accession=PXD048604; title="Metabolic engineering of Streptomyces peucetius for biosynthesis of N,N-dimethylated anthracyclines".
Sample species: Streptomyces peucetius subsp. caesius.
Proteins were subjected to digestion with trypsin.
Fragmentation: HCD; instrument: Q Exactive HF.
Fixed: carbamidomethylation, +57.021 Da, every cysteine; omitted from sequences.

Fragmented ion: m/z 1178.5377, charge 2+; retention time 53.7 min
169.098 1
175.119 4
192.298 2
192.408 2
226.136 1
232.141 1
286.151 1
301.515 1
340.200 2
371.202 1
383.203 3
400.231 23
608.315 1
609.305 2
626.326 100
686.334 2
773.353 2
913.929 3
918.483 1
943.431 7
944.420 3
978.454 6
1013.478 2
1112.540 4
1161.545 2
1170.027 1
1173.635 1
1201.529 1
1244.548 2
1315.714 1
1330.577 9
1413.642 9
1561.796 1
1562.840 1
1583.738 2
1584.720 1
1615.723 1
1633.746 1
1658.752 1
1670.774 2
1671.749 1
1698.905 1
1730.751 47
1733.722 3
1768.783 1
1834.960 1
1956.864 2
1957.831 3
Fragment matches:
| m/z | ion |
|---|---|
| 175.119 | y1 +R |
| 232.141 | y2 +G |
| 400.231 | y4 +PA |
| 626.326 | y6 +PE |
| 943.431 | y9 +MAD |
| 1244.548 | y11 +WD |
| 1583.738 | y14 +PLE |
| 913.929 | y16(2+) +RS |
| 978.454 | y17(2+) +E |
| 286.151 | b2 +VW |
| 686.334 | b5 +DER |
| 773.353 | b6 +S |
| 1112.540 | b9 +PLE |
| 1413.642 | b11 +WD |
| 1615.723 | b13 +MA |
| 1730.751 | b14 +D |
| 1956.864 | b16 +PE |
| 383.203 | y4-NH3 |
| 608.315 | y6-H2O |
| 609.305 | y6-NH3 |
| 1170.027 | precursor-NH3(2+) |
| 169.098 | internal PA |
Candidate: VWDERSPLEWDMADPEPAGR
How sure: 99%
Next best: none
PTMs: none; Precursor error: +0.8 ppm; Intensity explained: 82%; Backbone bonds with an ion: 12 of 19; Precursor neutral mass: 2355.061 Da